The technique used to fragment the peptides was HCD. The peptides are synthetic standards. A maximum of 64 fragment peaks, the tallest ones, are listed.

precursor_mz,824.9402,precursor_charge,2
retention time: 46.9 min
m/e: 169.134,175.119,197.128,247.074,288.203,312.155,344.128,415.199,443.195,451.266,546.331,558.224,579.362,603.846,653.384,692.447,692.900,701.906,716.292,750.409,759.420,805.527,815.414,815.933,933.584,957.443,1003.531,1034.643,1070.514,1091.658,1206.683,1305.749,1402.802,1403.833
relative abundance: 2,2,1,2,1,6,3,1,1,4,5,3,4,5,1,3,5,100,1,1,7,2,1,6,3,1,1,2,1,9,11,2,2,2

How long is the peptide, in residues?
Residues: 14.

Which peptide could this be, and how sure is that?
MDPVDGTQLLKYIR - 0.99

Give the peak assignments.
ion	m/z
y1+	175.12
y2+	288.20
y3+	451.27
y4+	579.36
y5+	692.45
y6+	805.53
y7+	933.58
y8+	1034.64
y9+	1091.66
y9++	546.33
y10+	1206.68
y10++	603.85
y11+	1305.75
y11++	653.38
y12+	1402.80
y12++	701.91
y13++	759.42
b2+	247.07
b3+	344.13
b4+	443.20
b5+	558.22
b7+	716.29
b9+	957.44
b10+	1070.51
y12-H2O++	692.90
y13-H2O++	750.41
a4+	415.20
parent-H2O++	815.93
internal PV-CO	169.13
internal PV	197.13
internal DPV	312.16

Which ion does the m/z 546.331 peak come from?
At m/z 546.331: y9++, corresponding to the last 9 residues (GTQLLKYIR), charge 2+.

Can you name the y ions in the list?
y1, y2, y3, y4, y5, y6, y7, y8, y9, y10, y11, y12 and y13.